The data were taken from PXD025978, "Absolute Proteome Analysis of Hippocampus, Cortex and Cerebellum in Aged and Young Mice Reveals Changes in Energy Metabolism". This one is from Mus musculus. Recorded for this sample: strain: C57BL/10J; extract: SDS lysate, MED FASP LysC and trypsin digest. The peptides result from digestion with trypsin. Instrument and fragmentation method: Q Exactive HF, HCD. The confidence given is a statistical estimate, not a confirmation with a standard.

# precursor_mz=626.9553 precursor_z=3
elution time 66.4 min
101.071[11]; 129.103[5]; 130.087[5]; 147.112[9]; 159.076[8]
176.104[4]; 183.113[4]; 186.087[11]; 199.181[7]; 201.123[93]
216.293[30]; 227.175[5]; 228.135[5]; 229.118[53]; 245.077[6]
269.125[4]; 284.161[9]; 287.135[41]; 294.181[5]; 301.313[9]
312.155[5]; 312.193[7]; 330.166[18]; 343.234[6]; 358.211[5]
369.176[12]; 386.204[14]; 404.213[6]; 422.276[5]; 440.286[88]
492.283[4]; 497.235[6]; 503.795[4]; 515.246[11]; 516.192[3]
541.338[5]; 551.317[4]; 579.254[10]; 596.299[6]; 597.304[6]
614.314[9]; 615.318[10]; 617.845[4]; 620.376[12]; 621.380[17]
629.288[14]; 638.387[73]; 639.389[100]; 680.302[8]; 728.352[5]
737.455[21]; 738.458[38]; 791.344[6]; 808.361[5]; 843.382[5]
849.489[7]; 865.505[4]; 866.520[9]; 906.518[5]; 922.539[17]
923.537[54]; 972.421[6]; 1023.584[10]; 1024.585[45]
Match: HGCAFLVDEVQTGGGCTGK
Posterior probability: 0.90
Alternatives: none
Modifications: none; Chemical formula: C78H123N23O27S2; Mass error: +2.2 ppm; Intensity explained: 8%; Backbone bonds with an ion: 8 of 18; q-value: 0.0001; Source protein: 4-aminobutyrate aminotransferase, mitochondrial (Abat, P61922); Organism: Mus musculus; Residues whose order the peaks leave open: H1-L6, G13-G18
Interpreted peaks: 629.29 = b6, 101.07 = imm(Q), 579.25 = y7, 147.11 = y1, 680.30 = y8, 972.42 = b9, 130.09 = y1-NH3, 808.36 = y9, 728.35 = b7, 843.38 = b8, 129.10 = y1-H2O
Probably co-isolated: DLTGQVPTPPVK, 2+, precursor 626.35. Ions: 229.12 = b2, 330.17 = b3, 343.23 = y3, 440.29 = y4, 515.25 = b5, 614.31 = b6, 638.39 = y6, 737.46 = y7, 922.54 = y9, 1023.58 = y10